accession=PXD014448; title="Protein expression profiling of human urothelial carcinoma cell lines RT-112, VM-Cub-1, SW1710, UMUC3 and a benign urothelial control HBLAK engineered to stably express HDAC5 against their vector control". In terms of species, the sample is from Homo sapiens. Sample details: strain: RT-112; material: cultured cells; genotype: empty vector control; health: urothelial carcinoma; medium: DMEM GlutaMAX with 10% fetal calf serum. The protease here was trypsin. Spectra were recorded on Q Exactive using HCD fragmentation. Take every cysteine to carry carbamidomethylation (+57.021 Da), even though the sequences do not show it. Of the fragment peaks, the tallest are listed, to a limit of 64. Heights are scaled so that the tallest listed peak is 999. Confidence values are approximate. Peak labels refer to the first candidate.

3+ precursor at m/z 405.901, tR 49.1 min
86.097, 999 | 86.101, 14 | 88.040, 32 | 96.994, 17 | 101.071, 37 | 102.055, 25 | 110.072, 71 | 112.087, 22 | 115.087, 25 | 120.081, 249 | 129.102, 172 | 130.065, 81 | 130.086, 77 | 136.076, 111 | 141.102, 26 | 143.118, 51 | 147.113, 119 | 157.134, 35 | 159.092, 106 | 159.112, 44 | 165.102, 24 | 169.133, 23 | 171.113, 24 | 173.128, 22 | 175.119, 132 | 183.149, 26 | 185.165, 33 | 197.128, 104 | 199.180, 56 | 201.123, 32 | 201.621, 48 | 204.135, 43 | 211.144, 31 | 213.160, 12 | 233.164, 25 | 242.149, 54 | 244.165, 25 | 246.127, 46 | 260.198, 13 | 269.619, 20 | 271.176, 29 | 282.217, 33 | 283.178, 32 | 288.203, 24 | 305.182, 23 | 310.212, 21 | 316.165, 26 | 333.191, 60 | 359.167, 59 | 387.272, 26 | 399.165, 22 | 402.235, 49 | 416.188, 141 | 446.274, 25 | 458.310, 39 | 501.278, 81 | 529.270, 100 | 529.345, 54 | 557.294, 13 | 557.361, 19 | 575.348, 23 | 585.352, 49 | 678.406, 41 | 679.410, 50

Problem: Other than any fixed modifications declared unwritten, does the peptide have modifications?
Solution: No, nothing to report.

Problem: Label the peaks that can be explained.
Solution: {"147.113": "y1", "333.191": "y2", "446.274": "y3", "359.167": "b3", "416.188": "b4", "529.270": "b5", "129.102": "y1-H2O", "130.086": "y1-NH3", "316.165": "y2-NH3", "399.165": "b4-NH3", "501.278": "a5", "143.118": "internal GL-CO", "171.113": "internal GL", "242.149": "internal LQ", "86.097": "Imm-L/I", "88.040": "Imm-D", "101.071": "Imm-Q", "112.087": "Imm-R-NH3", "159.092": "Imm-W"}

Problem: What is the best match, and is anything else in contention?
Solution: RSDGLLQLWK
ID confidence: very high
Could also be: -

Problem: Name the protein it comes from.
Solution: Pleckstrin homology-like domain family A member 1 (PHLDA1, Q8WV24), residues 159 to 168.

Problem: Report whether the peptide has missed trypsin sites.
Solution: Yes; the enzyme missed 1, after R1.